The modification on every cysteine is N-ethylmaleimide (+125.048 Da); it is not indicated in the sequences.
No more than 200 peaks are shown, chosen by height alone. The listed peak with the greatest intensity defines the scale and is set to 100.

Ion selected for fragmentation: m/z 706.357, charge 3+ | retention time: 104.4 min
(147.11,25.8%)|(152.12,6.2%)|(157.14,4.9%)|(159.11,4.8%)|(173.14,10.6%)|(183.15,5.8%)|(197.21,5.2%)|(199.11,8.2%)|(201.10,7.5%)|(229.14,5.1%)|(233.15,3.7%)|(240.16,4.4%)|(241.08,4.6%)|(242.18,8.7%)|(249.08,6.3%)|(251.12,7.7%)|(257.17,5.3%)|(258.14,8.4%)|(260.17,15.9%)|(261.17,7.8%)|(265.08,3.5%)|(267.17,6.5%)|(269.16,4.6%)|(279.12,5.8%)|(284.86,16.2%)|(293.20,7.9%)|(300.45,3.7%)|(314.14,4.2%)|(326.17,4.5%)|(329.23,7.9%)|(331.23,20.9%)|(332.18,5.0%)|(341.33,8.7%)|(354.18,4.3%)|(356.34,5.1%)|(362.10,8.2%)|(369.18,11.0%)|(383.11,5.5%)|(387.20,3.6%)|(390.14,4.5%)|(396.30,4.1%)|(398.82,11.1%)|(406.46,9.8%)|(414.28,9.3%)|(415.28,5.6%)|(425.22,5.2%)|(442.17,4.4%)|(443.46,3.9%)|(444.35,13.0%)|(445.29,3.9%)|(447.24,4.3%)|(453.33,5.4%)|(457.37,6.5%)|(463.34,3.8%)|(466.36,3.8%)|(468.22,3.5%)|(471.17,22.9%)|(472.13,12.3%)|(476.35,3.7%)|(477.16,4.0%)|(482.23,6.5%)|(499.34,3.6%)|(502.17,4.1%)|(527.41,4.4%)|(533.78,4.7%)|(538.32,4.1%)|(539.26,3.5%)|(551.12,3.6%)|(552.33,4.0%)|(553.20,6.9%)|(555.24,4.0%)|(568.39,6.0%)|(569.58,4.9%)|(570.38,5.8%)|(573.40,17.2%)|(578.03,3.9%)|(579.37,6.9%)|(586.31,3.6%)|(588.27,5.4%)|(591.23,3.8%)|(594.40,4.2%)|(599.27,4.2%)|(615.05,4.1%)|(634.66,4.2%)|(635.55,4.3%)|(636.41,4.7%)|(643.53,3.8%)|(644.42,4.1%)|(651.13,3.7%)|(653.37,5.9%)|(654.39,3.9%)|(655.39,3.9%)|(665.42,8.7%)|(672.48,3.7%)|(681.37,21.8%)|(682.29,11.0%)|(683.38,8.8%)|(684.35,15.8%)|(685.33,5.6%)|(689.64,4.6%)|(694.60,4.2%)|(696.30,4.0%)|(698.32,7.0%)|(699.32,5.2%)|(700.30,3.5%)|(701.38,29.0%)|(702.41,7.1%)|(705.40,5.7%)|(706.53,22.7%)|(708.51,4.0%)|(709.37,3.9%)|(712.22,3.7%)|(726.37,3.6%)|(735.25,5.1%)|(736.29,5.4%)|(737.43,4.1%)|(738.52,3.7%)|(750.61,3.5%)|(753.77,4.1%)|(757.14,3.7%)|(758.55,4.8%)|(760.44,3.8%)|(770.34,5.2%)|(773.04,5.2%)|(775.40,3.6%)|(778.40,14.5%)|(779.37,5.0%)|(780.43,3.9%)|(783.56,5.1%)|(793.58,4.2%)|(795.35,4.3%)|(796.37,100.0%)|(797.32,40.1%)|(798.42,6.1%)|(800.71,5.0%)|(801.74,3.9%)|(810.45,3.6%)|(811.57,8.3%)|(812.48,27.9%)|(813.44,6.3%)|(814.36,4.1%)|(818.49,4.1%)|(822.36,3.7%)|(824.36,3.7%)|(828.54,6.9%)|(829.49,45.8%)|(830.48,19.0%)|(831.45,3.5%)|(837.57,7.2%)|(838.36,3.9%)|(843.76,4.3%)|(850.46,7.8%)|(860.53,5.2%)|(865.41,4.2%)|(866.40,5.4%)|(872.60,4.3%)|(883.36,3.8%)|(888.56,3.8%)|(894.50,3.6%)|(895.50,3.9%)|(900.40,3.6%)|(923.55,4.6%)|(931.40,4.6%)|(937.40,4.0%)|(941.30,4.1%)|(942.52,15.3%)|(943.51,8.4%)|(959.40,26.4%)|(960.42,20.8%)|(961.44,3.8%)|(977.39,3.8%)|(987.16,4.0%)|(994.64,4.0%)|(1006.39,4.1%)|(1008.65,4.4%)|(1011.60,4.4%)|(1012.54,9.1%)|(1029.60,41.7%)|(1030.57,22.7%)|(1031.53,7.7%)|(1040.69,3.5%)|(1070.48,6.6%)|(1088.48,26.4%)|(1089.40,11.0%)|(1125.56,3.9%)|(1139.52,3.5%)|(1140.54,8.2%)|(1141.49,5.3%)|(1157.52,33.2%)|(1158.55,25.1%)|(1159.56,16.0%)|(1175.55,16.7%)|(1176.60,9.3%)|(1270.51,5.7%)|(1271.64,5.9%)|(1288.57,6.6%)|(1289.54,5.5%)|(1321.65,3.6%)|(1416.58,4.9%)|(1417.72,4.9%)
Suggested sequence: (+42.01)-HSFGPLDYESLQQELALK
Match probability: 25%
Peaks accounted for: y1 147.11, a1 152.12, y2-H2O 242.18, y2 260.17, b2 267.17, b5 2+ 284.86, y3 331.23, b6 2+ 341.33, b7 2+ 398.82, b3 414.28, y4 444.35, y4 isotope 445.29, b4 471.17, y5 573.40, b6 681.37, b6 isotope 682.29, y6-NH3 684.35, y6-NH3 isotope 685.33, y6 701.38, y6 isotope 702.41, b7-H2O 778.40, b7-H2O isotope 779.37, b7 796.37, b7 isotope 797.32, y7-H2O 811.57, y7-NH3 812.48, y7-NH3 isotope 813.44, y7 829.49, y7 isotope 830.48, y8 942.52, y8 isotope 943.51, b8 959.40, y9-NH3 1012.54, y9 1029.60, y9 isotope 1030.57, b9 1088.48, b9 isotope 1089.40, b10-H2O 1157.52, b10 1175.55, b10 isotope 1176.60, b11 1288.57, b11 isotope 1289.54, y11 1321.65, b12 1416.58, b12 isotope 1417.72

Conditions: The study covers Homo sapiens and Mus musculus. The sample: extract: in-gel tryptic digest. The sample was digested using trypsin. Note that the data were acquired on Orbitrap Fusion Lumos with HCD fragmentation. Fragments were measured at unit resolution, so match them within 0.5 m/z.